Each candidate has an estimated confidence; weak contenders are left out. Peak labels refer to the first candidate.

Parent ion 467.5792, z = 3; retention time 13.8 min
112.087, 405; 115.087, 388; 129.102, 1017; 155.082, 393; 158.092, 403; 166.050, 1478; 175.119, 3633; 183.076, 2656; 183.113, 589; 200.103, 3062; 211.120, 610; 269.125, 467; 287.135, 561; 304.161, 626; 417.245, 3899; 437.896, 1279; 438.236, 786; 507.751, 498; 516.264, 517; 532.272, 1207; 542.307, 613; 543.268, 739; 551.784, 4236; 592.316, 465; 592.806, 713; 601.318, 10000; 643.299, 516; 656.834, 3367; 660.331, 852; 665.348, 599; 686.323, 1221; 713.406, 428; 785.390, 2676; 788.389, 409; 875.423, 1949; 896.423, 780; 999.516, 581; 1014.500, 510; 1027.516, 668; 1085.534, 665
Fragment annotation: 112.087 immonium R-NH3 | 158.092 y1-NH3 | 175.119 y1 | 183.076 b2-NH3 | 200.103 b2 | 287.135 y2-NH3 | 304.161 y2 | 417.245 y3 | 507.751 y8-NH3^2+ | 516.264 y8^2+ | 532.272 y4 | 543.268 y9-NH3^2+ | 551.784 y9^2+ | 592.316 y10-H2O^2+ | 592.806 y10-NH3^2+ | 601.318 y10^2+ | 643.299 y5-NH3 | 656.834 y11-NH3^2+ | 660.331 y5 | 665.348 y11^2+ | 788.389 y6 | 875.423 y7 | 1014.500 y8-NH3 | 1085.534 y9-NH3
Call: AQVARSQQDIER
Match confidence: 0.99
PTMs: none; Explained intensity: 75%; Backbone bonds with an ion: 11 of 11; Stretches of unproven order: none

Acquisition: Sample details: run type: standard. Precursor fragmentation: HCD. The peptides are synthetic standards.